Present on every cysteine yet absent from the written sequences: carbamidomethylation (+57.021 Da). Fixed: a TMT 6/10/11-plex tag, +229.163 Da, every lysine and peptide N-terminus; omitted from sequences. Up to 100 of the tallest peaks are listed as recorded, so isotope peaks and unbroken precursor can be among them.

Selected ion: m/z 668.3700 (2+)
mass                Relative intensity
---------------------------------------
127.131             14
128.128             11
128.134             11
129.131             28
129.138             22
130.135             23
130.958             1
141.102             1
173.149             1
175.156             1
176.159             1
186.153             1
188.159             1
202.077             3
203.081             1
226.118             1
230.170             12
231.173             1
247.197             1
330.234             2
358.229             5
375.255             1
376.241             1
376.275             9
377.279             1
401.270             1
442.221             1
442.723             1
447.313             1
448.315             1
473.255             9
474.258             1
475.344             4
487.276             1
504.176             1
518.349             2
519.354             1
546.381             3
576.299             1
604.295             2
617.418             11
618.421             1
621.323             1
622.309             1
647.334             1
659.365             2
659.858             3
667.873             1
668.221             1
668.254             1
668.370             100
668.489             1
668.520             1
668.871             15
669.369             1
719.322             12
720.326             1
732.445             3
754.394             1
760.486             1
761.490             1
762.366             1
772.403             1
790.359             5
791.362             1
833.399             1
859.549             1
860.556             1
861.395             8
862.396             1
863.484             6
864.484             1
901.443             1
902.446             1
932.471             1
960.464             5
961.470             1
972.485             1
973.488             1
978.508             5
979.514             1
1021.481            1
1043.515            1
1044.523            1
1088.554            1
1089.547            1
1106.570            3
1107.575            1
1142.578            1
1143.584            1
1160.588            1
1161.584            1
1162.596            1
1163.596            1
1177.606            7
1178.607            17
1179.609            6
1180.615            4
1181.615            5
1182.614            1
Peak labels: reporter ion = 127.131, reporter ion = 128.128, reporter ion = 128.134, reporter ion = 129.131, reporter ion = 129.138, reporter ion = 130.135, intact tag = 230.170, intact tag isotope = 231.173, a1 = 330.234, b1 = 358.229, y1 = 376.275, y1 isotope = 377.279, b2 = 473.255, b2 isotope = 474.258, y2 = 475.344, y3 = 546.381, a3 = 576.299, b3 = 604.295, y4 = 617.418, y4 isotope = 618.421, prec-H2O++ = 659.365, prec-NH3++ = 659.858, prec++ = 668.370, prec++ isotope = 668.871, prec++ 2nd isotope = 669.369, b4 = 719.322, b4 isotope = 720.326, y5 = 732.445, a5 = 762.366, b5 = 790.359, b5 isotope = 791.362, a6 = 833.399, b6 = 861.395, b6 isotope = 862.396, y6 = 863.484, y6 isotope = 864.484, a7 = 932.471, b7 = 960.464, b7 isotope = 961.470, y7 = 978.508, y7 isotope = 979.514
Sequence: QDMDAAVK (prob. 0.99)
PTMs: only the fixed ones; Error: -1.1 ppm; Matched intensity: 81%; Backbone bonds with an ion: 7 of 7; From protein: Ribosome-recycling factor (frr, A0A1Z3VZX0); Residues: 13-20; Order not shown by the fragments: none

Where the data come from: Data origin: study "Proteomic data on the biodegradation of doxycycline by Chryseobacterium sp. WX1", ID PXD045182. Taxon: Chryseobacterium sp. P567. Sample details: strain: WX1; material: cells; time: 24 h; medium: doxycycline degradation medium. The protease used was trypsin. Instrument: Orbitrap Exploris 480, HCD.